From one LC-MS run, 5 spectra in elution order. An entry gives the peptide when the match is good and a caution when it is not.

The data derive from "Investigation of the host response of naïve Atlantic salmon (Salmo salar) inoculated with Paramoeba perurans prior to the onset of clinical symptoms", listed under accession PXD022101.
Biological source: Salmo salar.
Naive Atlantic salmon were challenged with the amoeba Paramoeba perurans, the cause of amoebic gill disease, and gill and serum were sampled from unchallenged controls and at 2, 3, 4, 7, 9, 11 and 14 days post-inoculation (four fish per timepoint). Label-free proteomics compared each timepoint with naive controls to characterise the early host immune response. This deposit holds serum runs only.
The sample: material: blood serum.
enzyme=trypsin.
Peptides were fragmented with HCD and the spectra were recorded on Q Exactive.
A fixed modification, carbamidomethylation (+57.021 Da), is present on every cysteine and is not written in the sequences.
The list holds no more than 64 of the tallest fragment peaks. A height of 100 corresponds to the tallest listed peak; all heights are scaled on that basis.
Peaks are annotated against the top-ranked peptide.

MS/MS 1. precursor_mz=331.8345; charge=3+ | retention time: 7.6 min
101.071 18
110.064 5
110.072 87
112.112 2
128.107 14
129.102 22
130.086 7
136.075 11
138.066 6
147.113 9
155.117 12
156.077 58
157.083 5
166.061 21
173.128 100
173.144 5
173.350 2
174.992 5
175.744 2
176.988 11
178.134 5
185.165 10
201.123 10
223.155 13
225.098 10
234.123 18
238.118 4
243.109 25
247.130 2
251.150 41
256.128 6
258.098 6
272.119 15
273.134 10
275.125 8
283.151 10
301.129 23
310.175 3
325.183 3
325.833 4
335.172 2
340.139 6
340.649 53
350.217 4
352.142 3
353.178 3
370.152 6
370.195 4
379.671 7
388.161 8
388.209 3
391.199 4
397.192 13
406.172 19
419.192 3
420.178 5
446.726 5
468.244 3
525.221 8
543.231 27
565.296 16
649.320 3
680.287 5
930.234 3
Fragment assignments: -
Interpretation: unknown

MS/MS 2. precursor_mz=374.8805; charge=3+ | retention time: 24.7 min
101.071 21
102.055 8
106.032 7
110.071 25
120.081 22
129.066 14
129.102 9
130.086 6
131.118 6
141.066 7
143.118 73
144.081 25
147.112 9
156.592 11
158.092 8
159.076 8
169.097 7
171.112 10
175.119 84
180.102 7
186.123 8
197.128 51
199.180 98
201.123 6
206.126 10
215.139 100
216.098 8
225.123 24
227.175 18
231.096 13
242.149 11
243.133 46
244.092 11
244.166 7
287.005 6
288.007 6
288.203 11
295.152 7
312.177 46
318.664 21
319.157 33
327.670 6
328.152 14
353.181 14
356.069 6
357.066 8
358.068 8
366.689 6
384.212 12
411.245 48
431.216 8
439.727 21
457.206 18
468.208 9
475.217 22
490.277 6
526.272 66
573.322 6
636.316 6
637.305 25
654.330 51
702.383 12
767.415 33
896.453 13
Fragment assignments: -
Interpretation: none found

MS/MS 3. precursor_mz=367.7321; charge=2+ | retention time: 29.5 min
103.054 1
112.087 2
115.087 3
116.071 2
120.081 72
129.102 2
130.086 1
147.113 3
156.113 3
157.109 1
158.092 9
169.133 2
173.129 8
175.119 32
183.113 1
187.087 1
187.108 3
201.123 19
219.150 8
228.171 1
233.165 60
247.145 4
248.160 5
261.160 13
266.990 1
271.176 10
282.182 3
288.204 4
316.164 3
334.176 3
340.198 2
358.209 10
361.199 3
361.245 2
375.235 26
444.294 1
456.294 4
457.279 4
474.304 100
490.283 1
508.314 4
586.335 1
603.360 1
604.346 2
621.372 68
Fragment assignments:
- imm F, 120.081
- y1-H2O, 129.102
- y1-NH3, 130.086
- y1, 147.113
- a2, 233.165
- b2, 261.160
- AAK internal, 271.176
- y5-NH3, 457.279
- y5, 474.304
- y6-NH3, 604.346
- y6, 621.372
Interpretation: LFGAAKK 50%

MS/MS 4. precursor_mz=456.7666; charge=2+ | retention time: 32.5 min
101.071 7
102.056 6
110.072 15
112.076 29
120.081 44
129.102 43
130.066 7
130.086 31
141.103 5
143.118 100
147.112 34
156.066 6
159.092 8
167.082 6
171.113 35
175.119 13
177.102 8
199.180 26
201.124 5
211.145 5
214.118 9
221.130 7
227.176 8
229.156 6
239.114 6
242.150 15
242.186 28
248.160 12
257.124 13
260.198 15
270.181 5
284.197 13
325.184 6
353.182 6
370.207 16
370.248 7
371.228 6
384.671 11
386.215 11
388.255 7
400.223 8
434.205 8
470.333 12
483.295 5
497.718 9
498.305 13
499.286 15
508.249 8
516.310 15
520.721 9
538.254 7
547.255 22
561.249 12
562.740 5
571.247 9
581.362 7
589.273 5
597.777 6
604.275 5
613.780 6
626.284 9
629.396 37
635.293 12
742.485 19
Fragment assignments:
- imm Q, 101.071
- imm H, 110.072
- y1-H2O, 129.102
- y1-NH3, 130.086
- y1, 147.112
- y2-H2O, 242.186
- y2, 260.198
- y3-H2O, 370.248
- y3-NH3, 371.228
- y3, 388.255
- b5-NH3, 508.249
Interpretation: KTAHSQLK 30%

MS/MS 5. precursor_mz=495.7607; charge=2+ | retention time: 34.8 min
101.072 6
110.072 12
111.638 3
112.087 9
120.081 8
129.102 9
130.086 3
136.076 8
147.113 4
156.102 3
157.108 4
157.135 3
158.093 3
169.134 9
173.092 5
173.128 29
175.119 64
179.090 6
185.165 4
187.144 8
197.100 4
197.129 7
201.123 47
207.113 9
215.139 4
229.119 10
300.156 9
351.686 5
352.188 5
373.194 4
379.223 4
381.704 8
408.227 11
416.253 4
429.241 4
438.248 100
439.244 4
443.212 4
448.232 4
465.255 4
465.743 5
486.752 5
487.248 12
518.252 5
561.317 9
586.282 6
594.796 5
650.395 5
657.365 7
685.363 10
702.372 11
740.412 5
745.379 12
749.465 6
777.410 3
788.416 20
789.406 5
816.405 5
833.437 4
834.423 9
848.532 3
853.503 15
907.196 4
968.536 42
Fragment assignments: -
Interpretation: none found